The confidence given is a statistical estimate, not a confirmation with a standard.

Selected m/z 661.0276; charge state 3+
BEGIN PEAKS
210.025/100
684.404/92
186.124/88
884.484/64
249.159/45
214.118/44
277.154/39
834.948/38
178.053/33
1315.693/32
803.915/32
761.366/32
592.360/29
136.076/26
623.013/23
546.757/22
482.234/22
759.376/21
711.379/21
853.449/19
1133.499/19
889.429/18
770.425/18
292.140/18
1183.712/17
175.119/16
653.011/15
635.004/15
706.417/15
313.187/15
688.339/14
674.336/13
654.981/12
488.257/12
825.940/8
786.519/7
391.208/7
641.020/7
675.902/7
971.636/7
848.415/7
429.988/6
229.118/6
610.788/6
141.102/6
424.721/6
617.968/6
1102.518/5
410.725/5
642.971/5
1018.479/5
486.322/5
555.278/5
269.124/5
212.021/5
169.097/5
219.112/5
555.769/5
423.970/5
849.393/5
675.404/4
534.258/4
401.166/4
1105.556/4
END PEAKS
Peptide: NVVEGDPSPDGKGTLVIKR
Confidence: very likely
Calculated mass: 1980.0640 Da
Explained intensity: 40%
Backbone bonds with an ion: 9 of 18
Species: Pseudomonas aeruginosa
Neutral mass: 1980.061 Da
Order not shown by the fragments: G5-D6, P7-S8, P9-D10, G11-K12, G13-K18
Annotation: 175.119 y_1, 186.124 a_2, 214.118 b_2, 313.187 b_3, 401.166 int. VEGD, 486.322 y_9²⁺, 592.360 y_11²⁺, 623.013 y_18³⁺, 675.404 y_13-H2O²⁺, 675.902 y_13-H2O²⁺ iso1, 684.404 y_13²⁺, 770.425 y_15²⁺, 786.519 y_7, 825.940 y_16-H2O²⁺, 834.948 y_16²⁺, 884.484 y_17²⁺, 971.636 y_9, 1183.712 y_11
Probable second peptide in the scan: ERPVATGHDEQSWAQNR (3+), giving 488.257 y_4, 674.336 y_5, 711.379 b_7, 761.366 y_6, 889.429 y_7, 1133.499 y_9

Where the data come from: Sample from Pseudomonas aeruginosa PAO1. The sample: strain: PAO1; material: cell lysate; medium: iron-starvation medium. The peptides result from digestion with trypsin. Spectra from Q Exactive.